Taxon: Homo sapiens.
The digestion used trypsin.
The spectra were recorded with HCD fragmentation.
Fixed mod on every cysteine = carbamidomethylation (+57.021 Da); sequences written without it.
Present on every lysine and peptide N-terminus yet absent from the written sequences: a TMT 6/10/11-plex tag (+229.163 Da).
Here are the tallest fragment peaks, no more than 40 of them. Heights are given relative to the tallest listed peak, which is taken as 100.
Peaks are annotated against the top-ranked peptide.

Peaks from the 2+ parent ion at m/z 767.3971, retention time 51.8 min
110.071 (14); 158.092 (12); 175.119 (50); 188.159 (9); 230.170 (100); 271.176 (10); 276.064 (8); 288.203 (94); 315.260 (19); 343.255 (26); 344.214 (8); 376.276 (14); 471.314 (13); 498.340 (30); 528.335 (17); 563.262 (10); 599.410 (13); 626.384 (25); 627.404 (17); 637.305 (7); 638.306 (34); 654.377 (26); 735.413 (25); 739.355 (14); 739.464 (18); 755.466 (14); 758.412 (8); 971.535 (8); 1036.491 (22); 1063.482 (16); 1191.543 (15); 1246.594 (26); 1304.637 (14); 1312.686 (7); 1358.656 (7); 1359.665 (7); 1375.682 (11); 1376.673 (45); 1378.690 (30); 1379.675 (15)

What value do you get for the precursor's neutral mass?
Result 1532.780 Da; calc: (m/z − 1.00728) × 2.

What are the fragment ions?
175.119 [y1] | 288.203 [y2] | 563.262 [y4] | 1063.482 [y9] | 1191.543 [y10] | 343.255 [b1] | 471.314 [b2] | 528.335 [b3] | 627.404 [b4] | 755.466 [b5] | 971.535 [b7] | 1246.594 [b9] | 1359.665 [b10] | 158.092 [y1-NH3] | 271.176 [y2-NH3] | 315.260 [a1] | 599.410 [a4] | 276.064 [int CD] | 230.170 [cleaved tag]

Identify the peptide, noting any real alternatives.
LQGVQSECDLR
Posterior probability: 99%
Alternatives: n/a

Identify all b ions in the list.
b1, b2, b3, b4, b5, b7, b9 and b10.

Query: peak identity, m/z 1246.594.
Peak at m/z 1246.594, assigned b9: the first 9 residues (LQGVQSECD), charge 1+.